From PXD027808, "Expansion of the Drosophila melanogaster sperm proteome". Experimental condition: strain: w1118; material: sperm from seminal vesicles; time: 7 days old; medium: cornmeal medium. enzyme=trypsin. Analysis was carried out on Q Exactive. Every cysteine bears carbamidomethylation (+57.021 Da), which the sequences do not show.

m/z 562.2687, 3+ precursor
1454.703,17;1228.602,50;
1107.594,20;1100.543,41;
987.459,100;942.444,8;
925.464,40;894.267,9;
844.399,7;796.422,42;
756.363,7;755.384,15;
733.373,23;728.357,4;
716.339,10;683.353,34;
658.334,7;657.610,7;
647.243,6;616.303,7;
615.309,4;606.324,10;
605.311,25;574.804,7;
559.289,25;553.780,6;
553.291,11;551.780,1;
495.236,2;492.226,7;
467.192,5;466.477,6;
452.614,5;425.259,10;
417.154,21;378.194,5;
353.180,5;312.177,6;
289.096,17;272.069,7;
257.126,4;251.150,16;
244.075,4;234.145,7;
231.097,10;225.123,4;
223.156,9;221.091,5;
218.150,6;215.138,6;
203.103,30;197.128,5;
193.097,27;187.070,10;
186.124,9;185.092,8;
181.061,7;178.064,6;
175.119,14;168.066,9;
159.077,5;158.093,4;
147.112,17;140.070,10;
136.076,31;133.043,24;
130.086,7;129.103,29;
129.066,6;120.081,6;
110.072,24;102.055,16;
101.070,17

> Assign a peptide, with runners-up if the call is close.
TECQQIEIEELHR
Certainty: 99%

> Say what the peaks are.
175.12 is y1; 312.18 is y2; 425.26 is y3; 683.35 is y5; 796.42 is y6; 925.46 is y7; 1454.70 is y11; 231.10 is b2; 647.24 is b5; 158.09 is y1-NH3; 574.80 is y9-H2O 2+; 203.10 is a2; 417.15 is internal CQQ; 101.07 is imm. Q; 102.06 is imm. E; 110.07 is imm. H; 133.04 is imm. C(cam)

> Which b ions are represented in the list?
b2 and b5.